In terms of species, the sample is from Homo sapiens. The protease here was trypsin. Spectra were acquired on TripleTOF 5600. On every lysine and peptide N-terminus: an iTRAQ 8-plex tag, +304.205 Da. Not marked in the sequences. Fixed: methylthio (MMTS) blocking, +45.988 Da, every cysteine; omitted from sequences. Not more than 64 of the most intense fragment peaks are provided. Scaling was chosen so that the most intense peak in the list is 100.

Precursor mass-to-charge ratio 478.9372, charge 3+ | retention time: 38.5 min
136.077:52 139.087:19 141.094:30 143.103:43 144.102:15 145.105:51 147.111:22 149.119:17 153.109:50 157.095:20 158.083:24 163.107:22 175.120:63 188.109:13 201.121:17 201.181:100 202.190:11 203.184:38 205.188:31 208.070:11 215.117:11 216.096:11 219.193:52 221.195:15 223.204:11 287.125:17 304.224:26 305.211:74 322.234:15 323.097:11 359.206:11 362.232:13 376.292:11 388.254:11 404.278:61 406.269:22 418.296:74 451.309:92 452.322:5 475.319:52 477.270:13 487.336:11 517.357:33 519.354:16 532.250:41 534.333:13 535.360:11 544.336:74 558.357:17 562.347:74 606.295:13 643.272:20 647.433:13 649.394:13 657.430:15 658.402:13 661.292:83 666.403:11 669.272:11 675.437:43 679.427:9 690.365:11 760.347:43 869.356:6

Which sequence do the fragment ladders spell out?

A precursor at m/z 478.9372 with charge 3+ means a neutral mass of 1433.790 Da.

Reading from the C-terminal end, the y series starts at water plus a proton (19.018):
y1 175.120: +156.102 = R
y? 532.250: +357.130 = residues left unassigned
y? 661.292: +129.042 = E
The whole peptide (MH+) lies 773.51 above the last y ion, matching residues left unassigned

b ions: N-terminus first, starting mass one proton (1.007):
b1 418.296: +417.289 = L/I with the terminal +304.21
b2 475.319: +57.023 = G
b3 562.347: +87.028 = S
b4 675.437: +113.090 = L/I

Across the two ladders, b 675.437 to the complement of y 661.292: 99.08 = V

These singly charged ions give only part of the sequence: LGSLVE[357.130 Da]R. L is written for L/I.

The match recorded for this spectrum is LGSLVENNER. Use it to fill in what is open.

NNE accounts for the 357.130 gap (calc. 357.128).
The whole peptide comes to 1433.778 Da, against 1433.790 measured.

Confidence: 0.90
Peak annotations:
661.292 → y5
305.211 → cleaved tag
544.336 → b3-H2O
562.347 → b3
418.296 → b1
175.120 → y1
475.319 → b2
675.437 → b4
532.250 → y4
657.430 → b4-H2O